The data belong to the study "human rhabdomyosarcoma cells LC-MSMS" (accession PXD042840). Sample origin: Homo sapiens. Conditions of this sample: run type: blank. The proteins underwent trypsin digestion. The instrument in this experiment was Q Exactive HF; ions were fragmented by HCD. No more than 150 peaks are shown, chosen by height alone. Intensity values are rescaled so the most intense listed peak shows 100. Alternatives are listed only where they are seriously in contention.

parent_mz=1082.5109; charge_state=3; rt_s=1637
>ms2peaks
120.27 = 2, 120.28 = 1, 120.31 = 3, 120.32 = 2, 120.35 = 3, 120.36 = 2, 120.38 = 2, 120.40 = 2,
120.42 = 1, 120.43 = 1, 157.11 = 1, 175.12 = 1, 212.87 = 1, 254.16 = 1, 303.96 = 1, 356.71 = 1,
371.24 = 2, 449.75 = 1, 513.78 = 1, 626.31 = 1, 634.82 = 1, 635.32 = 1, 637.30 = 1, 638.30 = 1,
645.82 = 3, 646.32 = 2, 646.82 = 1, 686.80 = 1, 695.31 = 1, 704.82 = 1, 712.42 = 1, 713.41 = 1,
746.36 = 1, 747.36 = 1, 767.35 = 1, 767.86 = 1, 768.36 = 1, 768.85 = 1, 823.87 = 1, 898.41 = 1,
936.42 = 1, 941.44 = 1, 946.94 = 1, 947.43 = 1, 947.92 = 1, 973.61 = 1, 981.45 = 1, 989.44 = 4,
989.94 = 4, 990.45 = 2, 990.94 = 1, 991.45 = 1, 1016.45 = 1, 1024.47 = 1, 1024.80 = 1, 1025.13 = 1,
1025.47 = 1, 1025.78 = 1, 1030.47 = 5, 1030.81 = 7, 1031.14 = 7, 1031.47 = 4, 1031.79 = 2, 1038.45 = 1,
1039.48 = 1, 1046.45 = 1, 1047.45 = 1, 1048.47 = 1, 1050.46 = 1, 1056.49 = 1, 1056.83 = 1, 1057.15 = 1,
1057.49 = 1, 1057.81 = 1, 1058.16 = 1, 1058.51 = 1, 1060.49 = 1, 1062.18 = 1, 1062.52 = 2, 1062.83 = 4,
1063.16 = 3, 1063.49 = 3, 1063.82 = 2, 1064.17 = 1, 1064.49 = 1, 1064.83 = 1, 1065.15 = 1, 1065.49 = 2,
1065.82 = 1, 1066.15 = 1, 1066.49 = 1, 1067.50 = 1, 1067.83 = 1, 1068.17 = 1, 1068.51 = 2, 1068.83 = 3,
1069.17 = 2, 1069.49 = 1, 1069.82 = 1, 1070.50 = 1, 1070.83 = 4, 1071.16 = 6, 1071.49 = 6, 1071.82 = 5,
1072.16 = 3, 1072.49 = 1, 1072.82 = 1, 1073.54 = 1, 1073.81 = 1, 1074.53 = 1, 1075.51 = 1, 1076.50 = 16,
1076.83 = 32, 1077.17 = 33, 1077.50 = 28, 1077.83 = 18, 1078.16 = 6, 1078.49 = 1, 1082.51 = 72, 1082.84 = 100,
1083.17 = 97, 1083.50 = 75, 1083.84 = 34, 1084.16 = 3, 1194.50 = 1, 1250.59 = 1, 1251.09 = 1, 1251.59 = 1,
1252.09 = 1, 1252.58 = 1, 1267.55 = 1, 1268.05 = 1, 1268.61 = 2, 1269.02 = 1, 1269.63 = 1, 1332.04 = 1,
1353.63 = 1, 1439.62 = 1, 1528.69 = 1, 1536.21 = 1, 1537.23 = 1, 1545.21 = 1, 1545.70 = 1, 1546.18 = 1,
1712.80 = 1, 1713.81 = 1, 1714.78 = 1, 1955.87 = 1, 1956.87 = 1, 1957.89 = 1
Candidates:
1. RPQYSNPPVQGEVMEGADNQGAGEQGRPVR, carrying a sodium ion in place of a proton (+21.982 Da) at an undetermined site, toss-up, 40%
2. another sequence or form, toss-up, 60%
Observed mass: 3244.511 Da
Annotation:
* 1082.84 = precursor+++ isotope
* 1083.17 = precursor+++ 2nd isotope
* 1083.50 = precursor+++ 3rd isotope
* 1082.51 = precursor+++
* 1077.17 = precursor-H2O+++ 2nd isotope
* 1076.83 = precursor-H2O+++ isotope
* 1077.50 = precursor-H2O+++ 3rd isotope
* 1076.50 = precursor-H2O+++
* 1030.81 = y(29)+++ isotope
* 1031.14 = y(29)+++ 2nd isotope
* 1030.47 = y(29)+++
* 1031.47 = y(29)+++ 3rd isotope
* 989.44 = b(18)++
* 989.94 = b(18)++ isotope
* 990.45 = b(18)++ 2nd isotope
* 371.24 = y(3)
* 767.35 = y(15)++
* 746.36 = b(6)
* 768.36 = y(15)++ 2nd isotope
* 1712.80 = b(15)
* 767.86 = y(15)++ isotope
* 175.12 = y(1)
* 1268.05 = b(24)++ isotope
* 712.42 = y(6)
* 634.82 = y(12)++
* 1251.09 = y(24)++ isotope
* 1545.70 = y(29)++ isotope
* 1713.81 = b(15) isotope
* 1251.59 = y(24)++ 2nd isotope
* 513.78 = y(10)++
* 1267.55 = b(24)++
* 157.11 = y(1)-H2O
* 626.31 = y(12)-NH3++
* 1250.59 = y(24)++
* 1252.09 = y(24)++ 3rd isotope
* 449.75 = y(8)++
* 1536.21 = b(29)++
* 747.36 = b(6) isotope
* 1545.21 = y(29)++
* 356.71 = y(6)++
* 946.94 = y(18)++
* 254.16 = b(2)
* 1194.50 = b(23)-NH3++
* 1046.45 = b(19)++
* 635.32 = y(12)++ isotope